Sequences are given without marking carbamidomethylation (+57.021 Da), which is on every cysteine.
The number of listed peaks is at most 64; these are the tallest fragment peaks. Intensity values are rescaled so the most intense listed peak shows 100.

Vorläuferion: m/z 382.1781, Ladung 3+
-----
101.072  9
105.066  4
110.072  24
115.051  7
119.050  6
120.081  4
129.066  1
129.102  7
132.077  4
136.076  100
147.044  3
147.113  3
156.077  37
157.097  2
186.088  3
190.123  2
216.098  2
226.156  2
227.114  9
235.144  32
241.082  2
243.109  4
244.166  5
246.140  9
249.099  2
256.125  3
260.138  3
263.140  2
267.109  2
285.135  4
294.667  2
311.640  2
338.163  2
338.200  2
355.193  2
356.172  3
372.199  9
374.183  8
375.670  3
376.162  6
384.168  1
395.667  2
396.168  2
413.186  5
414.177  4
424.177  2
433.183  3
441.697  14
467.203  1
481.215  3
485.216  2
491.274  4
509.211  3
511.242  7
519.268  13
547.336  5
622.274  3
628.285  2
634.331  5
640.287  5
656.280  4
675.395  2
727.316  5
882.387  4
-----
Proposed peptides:
* YVGGQEHFAH (prob. 0.99)
Elemental formula: C52H69N15O15
Calculated mass: 1143.5098 Da
Precursor mass error: +2.4 ppm
Bond coverage: 7 of 9
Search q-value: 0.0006
Taxon: Homo sapiens
Cleavage: one end was not made by the enzyme
Order not shown by the fragments: Y1-V2, G4-Q5
Fragment matches: 156.077 y1, 227.114 y2, 374.183 y3, 511.242 y4, 256.125 y4 2+, 640.287 y5, 413.186 y7 2+, 882.387 y8, 441.697 y8 2+, 263.140 b2, 356.172 y3-H2O, 622.274 y5-H2O, 311.640 y5-H2O 2+, 375.670 y6-H2O 2+, 376.162 y6-NH3 2+, 433.183 y8-NH3 2+, 235.144 a2, 115.051 int GG, 129.102 int VG-CO, 157.097 int VG, 186.088 int GQ, 243.109 int GGQ, 249.099 int EH-H2O, 267.109 int EH, 285.135 int HF, 396.168 int EHF-H2O, 414.177 int EHF, 485.216 int EHFA, 101.072 Q immonium, 110.072 H immonium, 120.081 F immonium, 136.076 Y immonium

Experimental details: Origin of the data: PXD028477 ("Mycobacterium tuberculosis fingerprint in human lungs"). The study's record names Homo sapiens and Mycobacterium tuberculosis H37Rv. Protease used: trypsin. The data come from Q Exactive HF-X.